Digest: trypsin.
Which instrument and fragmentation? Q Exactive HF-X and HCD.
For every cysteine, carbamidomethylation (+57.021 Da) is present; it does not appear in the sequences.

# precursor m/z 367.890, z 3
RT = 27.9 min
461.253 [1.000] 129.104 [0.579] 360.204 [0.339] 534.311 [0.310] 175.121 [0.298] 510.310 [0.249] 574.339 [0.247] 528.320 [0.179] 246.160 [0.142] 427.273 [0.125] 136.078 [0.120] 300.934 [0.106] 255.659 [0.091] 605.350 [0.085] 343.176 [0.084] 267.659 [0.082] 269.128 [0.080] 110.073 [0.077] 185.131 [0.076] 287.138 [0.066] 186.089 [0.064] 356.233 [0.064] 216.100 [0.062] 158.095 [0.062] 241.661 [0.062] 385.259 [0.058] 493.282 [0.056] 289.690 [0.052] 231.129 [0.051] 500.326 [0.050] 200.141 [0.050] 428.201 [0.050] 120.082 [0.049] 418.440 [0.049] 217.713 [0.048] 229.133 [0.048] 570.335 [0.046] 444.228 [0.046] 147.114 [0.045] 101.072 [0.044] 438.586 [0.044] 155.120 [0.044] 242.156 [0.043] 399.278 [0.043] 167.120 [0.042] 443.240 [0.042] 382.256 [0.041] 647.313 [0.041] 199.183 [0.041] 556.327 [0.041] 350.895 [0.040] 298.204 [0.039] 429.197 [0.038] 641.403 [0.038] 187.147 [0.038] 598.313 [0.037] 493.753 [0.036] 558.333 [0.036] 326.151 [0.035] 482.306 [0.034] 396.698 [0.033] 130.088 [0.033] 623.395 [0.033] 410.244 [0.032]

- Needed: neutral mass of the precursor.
  Neutral mass: 1100.648 Da; formula: (m/z − 1.00728) × 3.

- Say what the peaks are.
  m/z 175.121: y(1) +R
m/z 246.160: y(2) +A
m/z 360.204: y(3) +N
m/z 461.253: y(4) +T
m/z 231.129: y(4)^2
m/z 574.339: y(5) +I
m/z 356.233: b(3) +KIN
m/z 427.273: b(4) +A
m/z 528.320: b(5) +T
m/z 641.403: b(6) +I
m/z 158.095: y(1)-NH3
m/z 229.133: y(2)-NH3
m/z 343.176: y(3)-NH3
m/z 443.240: y(4)-H2O
m/z 444.228: y(4)-NH3
m/z 556.327: y(5)-H2O
m/z 410.244: b(4)-NH3
m/z 510.310: b(5)-H2O
m/z 255.659: b(5)-H2O^2
m/z 623.395: b(6)-H2O
m/z 399.278: a(4)
m/z 500.326: a(5)
m/z 186.089: NA internal
m/z 216.100: TN internal
m/z 269.128: NAT-H2O internal
m/z 287.138: NAT internal

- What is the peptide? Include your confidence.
  1) KINATITNAR - 99%

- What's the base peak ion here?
  m/z 461.253 is y(4): the last 4 residues (TNAR), charge 1+.

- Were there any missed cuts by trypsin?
  n = 1; after K1.

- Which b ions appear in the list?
  b3, b4, b5 and b6.